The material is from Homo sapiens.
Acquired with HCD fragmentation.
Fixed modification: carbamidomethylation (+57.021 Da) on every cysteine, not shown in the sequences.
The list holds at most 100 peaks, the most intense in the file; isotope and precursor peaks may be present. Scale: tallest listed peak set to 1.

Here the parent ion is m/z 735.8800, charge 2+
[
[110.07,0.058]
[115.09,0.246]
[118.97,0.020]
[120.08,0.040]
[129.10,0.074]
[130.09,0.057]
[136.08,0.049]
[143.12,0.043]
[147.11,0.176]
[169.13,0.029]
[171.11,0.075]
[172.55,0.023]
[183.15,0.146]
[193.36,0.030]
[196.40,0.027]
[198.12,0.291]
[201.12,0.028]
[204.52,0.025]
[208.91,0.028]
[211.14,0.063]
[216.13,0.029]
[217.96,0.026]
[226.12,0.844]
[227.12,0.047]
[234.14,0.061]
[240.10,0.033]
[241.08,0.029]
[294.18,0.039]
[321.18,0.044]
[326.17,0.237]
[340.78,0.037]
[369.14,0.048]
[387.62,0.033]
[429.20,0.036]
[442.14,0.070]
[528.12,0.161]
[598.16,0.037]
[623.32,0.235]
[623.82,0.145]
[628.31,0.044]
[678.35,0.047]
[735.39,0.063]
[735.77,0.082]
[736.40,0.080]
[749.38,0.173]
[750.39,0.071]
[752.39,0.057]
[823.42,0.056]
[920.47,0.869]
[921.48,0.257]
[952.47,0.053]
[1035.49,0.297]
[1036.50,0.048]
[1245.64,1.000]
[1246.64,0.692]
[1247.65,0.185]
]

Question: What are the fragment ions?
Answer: Imm-F 120.08, y1-H2O 129.10, y1-NH3 130.09, y1 147.11, internal PI-CO 183.15, a2 198.12, internal SL 201.12, internal PI 211.14, b2 226.12, b2 isotope 227.12, y2 294.18, internal PID 326.17, y11++ 623.32, y11++ isotope 623.82, y12-H2O++ 678.35, y7 823.42, y8 920.47, y8 isotope 921.48, y9 1035.49, y11 1245.64, y11 isotope 1246.64, y11 2nd isotope 1247.65

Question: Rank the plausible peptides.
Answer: PQPIDPASLEEFK
Estimated probability: 0.99

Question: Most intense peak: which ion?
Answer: m/z 1245.64 is assigned as y11, that is, the last 11 residues (PIDPASLEEFK), charge 1+.